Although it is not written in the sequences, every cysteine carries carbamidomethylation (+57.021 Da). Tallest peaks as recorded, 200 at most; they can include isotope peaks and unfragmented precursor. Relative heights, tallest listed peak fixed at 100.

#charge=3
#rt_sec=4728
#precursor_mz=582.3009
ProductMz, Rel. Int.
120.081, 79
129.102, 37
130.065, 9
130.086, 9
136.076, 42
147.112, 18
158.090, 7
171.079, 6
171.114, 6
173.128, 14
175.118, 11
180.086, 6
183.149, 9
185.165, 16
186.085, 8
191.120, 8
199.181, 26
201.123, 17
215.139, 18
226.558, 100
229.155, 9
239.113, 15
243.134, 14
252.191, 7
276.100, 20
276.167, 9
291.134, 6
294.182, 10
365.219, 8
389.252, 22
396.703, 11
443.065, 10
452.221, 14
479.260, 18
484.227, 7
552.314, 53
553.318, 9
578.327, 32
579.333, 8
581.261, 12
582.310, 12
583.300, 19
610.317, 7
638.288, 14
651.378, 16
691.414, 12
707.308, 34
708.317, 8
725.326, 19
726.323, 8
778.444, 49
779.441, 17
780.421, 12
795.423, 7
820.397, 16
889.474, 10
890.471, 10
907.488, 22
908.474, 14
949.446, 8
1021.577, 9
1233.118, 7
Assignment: HTVNEGSLESIVNAFK
Probability correct: 99%
Modifications: none
Chemical formula: C76H121N21O26
Explained intensity: 53%
Backbone bonds with an ion: 13 of 15
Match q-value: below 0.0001
Observed mass: 1743.881 Da
Stretches of unproven order: H1-T2, V3-N4
Identified fragments: 120.081 [imm F], 778.444 [y7], 129.102 [y1-H2O], 707.308 [b7-H2O], 578.327 [y5], 907.488 [y8], 725.326 [b7], 479.260 [y4], 147.112 [y1], 215.139 [int LE-CO], 201.123 [int TV], 779.441 [y7 iso1], 820.397 [b8-H2O], 239.113 [b2], 638.288 [b6], 452.221 [b4], 243.134 [int LE], 173.128 [int TV-CO], 691.414 [y6], 890.471 [y8-NH3], 889.474 [y8-H2O], 294.182 [y2], 130.086 [y1-NH3], 365.219 [y3], 726.323 [b7 iso1], 708.317 [b7-H2O iso1], 949.446 [b9-H2O], 186.085 [int NA], 579.333 [y5 iso1], 484.227 [b9++], 158.090 [int NA-CO], 291.134 [b5++]

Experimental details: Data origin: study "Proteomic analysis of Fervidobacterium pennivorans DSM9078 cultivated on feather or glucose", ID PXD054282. organism=Fervidobacterium pennivorans DSM 9078. The sample: strain: DSM 9078; genome: CP003260. Proteins were subjected to digestion with trypsin. Acquisition instrument: Orbitrap Exploris 480.